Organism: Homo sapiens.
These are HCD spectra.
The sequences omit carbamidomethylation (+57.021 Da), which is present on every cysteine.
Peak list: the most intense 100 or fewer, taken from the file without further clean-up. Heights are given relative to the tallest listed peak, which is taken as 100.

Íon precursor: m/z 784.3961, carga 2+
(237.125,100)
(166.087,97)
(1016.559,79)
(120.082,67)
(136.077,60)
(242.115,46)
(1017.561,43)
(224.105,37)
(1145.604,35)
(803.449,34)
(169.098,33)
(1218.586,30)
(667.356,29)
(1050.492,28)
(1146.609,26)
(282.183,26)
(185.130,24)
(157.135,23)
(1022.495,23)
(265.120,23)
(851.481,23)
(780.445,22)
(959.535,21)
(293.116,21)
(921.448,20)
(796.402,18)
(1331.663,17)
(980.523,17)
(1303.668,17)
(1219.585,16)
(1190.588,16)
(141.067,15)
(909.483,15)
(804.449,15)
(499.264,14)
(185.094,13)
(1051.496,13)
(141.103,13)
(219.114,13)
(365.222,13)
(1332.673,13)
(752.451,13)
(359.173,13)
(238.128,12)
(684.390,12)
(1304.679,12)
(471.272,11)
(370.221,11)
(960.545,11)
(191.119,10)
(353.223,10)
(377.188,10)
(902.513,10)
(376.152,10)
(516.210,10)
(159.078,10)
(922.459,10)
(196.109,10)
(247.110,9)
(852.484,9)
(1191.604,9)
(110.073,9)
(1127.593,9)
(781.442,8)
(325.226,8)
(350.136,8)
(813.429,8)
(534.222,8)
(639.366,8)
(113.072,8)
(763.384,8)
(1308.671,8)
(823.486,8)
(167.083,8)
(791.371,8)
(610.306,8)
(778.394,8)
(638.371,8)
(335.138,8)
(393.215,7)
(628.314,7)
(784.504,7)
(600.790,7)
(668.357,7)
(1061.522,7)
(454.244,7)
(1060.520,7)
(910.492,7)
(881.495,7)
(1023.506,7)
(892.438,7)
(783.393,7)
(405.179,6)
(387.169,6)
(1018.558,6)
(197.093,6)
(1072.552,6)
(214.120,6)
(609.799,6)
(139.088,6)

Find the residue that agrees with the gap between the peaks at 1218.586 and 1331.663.
A residue mass of 113.084, that of leucine or isoleucine (L/I), matches the observed gap of 113.077.

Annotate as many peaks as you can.
- 166.087: y(1) +F
- 237.125: y(2) +A
- 803.449: y(7)
- 902.513: y(8) +V
- 959.535: y(9) +G
- 1016.559: y(10) +G
- 1145.604: y(11) +E
- 1308.671: y(12) +Y
- 159.078: b(2) +GT
- 921.448: b(9)
- 1050.492: b(10) +E
- 1218.586: b(12) +PA
- 609.799: b(12)²⁺
- 1331.663: b(13) +L
- 219.114: y(2)-H2O
- 393.215: y(7)-H2O²⁺
- 471.272: y(9)-H2O²⁺
- 1127.593: y(11)-H2O
- 141.067: b(2)-H2O
- 242.115: b(3)-H2O
- 405.179: b(4)-H2O
- 534.222: b(5)-H2O
- 600.790: b(12)-H2O²⁺
- 1022.495: a(10)
- 1190.588: a(12)
- 1303.668: a(13)
- 141.103: int. PA-CO
- 157.135: int. AL-CO
- 169.098: int. PA
- 185.130: int. AL
- 214.120: int. GGV
- 247.110: int. TY-H2O
- 265.120: int. TY
- 282.183: int. PAL
- 293.116: int. YE
- 350.136: int. YEG
- 353.223: int. PALA
- 370.221: int. GGVR
- 454.244: int. REPA
- 120.082: Imm-F
- 136.077: Imm-Y
- 238.128: y(2) iso1
- 610.306: b(12)²⁺ iso1
- 804.449: y(7) iso1
- 922.459: b(9) iso1
- 960.545: y(9) iso1
- 1017.561: y(10) iso1
- 1018.558: y(10) iso2
- 1023.506: a(10) iso1
- 1051.496: b(10) iso1
- 1146.609: y(11) iso1
- 1219.585: b(12) iso1
- 1304.679: a(13) iso1
- 1332.673: b(13) iso1

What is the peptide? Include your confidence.
* GTTYEGGVREPALAF: 0.99

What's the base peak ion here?
Identity of m/z 237.125: y(2) - the last 2 residues (AF), charge 1+.

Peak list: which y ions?
y1, y2, y7, y8, y9, y10, y11 and y12.

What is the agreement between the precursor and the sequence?
The computed m/z is 784.3912; the error is therefore +6.3 ppm.